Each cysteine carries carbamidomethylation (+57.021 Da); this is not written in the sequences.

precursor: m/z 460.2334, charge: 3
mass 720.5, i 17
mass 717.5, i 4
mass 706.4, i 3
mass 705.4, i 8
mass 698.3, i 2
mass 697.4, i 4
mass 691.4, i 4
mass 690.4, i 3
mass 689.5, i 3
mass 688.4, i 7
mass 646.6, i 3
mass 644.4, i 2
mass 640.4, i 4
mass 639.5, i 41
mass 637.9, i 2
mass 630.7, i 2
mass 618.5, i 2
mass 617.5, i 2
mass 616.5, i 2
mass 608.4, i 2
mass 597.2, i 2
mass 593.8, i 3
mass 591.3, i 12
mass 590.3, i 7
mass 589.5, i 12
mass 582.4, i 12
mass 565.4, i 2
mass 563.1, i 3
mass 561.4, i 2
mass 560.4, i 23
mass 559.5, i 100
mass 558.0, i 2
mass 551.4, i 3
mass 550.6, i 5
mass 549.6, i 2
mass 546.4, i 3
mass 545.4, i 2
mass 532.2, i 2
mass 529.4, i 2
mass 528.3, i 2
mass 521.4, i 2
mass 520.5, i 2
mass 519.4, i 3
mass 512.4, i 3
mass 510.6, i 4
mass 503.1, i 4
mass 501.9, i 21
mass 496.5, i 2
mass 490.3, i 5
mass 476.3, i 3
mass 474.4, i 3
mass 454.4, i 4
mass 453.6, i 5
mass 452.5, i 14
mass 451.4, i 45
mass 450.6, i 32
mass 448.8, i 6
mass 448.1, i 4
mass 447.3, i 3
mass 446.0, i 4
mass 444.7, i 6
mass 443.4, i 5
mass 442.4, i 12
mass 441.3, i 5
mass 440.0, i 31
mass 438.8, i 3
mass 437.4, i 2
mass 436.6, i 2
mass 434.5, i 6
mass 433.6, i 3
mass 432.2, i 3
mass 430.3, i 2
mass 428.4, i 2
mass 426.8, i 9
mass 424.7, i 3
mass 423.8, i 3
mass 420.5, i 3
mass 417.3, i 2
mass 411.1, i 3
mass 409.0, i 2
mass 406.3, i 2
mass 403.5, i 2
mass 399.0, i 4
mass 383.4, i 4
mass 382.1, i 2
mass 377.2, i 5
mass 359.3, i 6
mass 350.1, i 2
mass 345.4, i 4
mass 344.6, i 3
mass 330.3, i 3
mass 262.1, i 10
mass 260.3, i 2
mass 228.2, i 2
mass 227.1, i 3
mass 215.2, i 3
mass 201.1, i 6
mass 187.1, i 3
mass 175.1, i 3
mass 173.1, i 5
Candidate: TCDVSKVDDVIK
Estimated confidence: 0.99
Calculated mass: 1377.6810 Da; Mass error: -1.9 ppm; Observed mass: 1377.678 Da; Residues the ladder does not order: V4-K6, I11-K12
Peak labels: 260.3 = y2; 359.3 = y3; 474.4 = y4; 589.5 = y5; 688.4 = y6; 559.5 = y10++; 639.5 = y11++; 426.8 = y11+++; 262.1 = b2; 377.2 = b3; 691.4 = b6; 501.9 = y9++ or b9-H2O++; 689.5 = y6 M+1

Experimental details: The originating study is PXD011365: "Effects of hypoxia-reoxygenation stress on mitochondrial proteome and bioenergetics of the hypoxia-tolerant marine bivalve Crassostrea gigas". Source organism: Magallana gigas. Gill mitochondria isolated; total proteins separated by 1D PAGE and in-gel trypsin digested (LTQ Orbitrap Classic), or phosphoproteins enriched with Pro-Q Diamond, short 1D PAGE cleanup, in-gel digestion, StageTips; C18 nanoLC, data-dependent CID MS/MS on LTQ Orbitrap Velos. The sample: material: gill mitochondria; extract: phosphoprotein-enriched mitochondrial proteins. Cleaved with trypsin. Low-resolution MS/MS; allow 0.5 m/z on fragment masses.